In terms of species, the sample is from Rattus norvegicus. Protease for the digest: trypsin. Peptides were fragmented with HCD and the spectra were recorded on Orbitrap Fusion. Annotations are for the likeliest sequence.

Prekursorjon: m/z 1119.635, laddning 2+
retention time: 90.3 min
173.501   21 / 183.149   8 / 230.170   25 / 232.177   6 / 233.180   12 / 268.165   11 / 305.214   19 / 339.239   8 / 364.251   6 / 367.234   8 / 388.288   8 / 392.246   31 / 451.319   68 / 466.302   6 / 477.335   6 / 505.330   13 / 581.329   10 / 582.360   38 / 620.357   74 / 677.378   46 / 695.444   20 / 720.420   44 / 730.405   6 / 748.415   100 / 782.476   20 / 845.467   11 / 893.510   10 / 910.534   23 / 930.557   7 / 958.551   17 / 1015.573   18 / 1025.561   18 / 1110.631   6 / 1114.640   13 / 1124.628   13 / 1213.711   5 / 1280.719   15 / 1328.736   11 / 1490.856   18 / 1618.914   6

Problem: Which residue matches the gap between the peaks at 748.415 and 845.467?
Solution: The two peaks differ by 97.052; this matches proline (P), residue mass 97.053.

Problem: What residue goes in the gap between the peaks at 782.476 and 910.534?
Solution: Observed 128.058, residue mass 128.059, matched to glutamine (Q).

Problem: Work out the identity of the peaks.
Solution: y1 (451.319); y2 (582.360); y3 (695.444); y4 (782.476); y5 (910.534); y6 (1025.561); y7 (1124.628); y9 (1280.719); y11 (1490.856); y13 (1618.914); b1 (392.246); b2 (505.330); b3 (620.357); b4 (677.378); b5 (748.415); b6 (845.467); b7 (958.551); b8 (1015.573); b9 (1114.640); b10 (1213.711); b11 (1328.736); y5-NH3 (893.510); b5-H2O (730.405); a1 (364.251); a2 (477.335); a5 (720.420); a7 (930.557); parent-H2O++ (1110.631); int(PIG) (268.165); int(PIGV) (367.234); int(PIGVV) (466.302); int(PIGVVD) (581.329); whole tag (305.214)

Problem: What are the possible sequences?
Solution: [TMTpro]-SLDGAPIGVVDQSLMK[TMTpro] (prob. 99%)

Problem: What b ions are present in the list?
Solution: b1, b2, b3, b4, b5, b6, b7, b8, b9, b10 and b11.